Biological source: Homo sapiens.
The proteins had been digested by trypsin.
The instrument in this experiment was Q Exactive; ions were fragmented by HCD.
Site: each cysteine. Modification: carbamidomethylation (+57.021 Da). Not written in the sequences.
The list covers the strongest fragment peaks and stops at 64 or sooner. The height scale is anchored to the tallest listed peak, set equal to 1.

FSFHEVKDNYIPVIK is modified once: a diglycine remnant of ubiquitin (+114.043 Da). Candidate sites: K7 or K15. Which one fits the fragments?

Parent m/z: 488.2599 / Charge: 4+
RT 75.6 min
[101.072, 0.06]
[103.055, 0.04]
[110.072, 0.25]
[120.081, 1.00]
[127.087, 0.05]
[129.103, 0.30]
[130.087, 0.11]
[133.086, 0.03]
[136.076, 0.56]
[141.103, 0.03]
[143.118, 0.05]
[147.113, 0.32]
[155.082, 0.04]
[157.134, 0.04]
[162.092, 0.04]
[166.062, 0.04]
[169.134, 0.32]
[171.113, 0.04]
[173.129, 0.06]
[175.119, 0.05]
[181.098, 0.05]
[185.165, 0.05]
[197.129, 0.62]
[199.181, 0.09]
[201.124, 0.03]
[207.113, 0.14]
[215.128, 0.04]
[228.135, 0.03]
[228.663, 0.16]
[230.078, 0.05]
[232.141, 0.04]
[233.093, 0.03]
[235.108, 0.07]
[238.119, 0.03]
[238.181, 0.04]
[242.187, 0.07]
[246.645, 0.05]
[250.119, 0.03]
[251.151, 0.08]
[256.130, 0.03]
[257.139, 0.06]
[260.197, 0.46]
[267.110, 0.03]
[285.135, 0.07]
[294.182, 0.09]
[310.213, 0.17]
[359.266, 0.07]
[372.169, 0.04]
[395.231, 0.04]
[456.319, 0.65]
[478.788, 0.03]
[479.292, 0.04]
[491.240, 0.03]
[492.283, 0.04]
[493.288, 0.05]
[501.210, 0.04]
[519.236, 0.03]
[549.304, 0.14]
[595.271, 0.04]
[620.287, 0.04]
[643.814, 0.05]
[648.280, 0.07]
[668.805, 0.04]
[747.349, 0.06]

With the modification on K7 there is a fit to y1 at 147.113, y2 at 260.197 and y4 at 456.319; with it on K15 there is not. K7 is the site: FSFHEVK(gg)DNYIPVIK.

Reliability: 99%
Interpreted peaks: y1 = 147.113; y2 = 260.197; y3 = 359.266; y4 = 456.319; y4²⁺ = 228.663; b2 = 235.108; b4 = 519.236; b5 = 648.280; b6 = 747.349; y1-H2O = 129.103; y1-NH3 = 130.087; y2-H2O = 242.187; a2 = 207.113; a4 = 491.240; a5 = 620.287; internal PV-CO = 169.134; internal PV = 197.129; internal DN = 230.078; internal FH-CO = 257.139; internal HE = 267.110; internal FH = 285.135; internal IPV = 310.213; internal SFH = 372.169; internal SFHE = 501.210; Imm-H = 110.072; Imm-F = 120.081; Imm-Y = 136.076